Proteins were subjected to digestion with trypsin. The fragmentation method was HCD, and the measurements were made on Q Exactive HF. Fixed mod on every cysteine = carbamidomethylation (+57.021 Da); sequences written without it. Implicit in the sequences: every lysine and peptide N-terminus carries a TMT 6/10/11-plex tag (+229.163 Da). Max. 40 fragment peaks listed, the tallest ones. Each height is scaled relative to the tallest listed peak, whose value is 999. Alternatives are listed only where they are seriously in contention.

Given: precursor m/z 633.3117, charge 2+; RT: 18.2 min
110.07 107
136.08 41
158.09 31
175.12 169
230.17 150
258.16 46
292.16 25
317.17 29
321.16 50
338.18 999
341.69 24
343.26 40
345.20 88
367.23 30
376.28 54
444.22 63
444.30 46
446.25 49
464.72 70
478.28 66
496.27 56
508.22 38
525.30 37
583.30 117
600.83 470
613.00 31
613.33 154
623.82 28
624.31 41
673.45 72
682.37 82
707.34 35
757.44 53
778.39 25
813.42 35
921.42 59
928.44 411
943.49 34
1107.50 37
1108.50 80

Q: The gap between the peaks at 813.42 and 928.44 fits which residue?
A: Measured gap 115.02 versus residue mass 115.03: a match to aspartate (D).

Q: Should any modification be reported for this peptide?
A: No, there is none to report.

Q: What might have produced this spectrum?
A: DTHVMDYR [99%]

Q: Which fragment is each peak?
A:
imm. H 110.07
imm. Y 136.08
y1-NH3 158.09
y1 175.12
whole tag 230.17
y2-NH3 321.16
y2 338.18
b4++ 341.69
b1 345.20
b2 446.25
b6++ 464.72
b3 583.30
prec-H2O++ 624.31
b4 682.37
b5 813.42
y7 921.42
b6 928.44

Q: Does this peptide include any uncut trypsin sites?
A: No missed sites.

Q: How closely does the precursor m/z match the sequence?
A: Calc. m/z 633.3109, error +1.2 ppm.

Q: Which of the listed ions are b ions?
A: b1, b2, b3, b4, b5 and b6.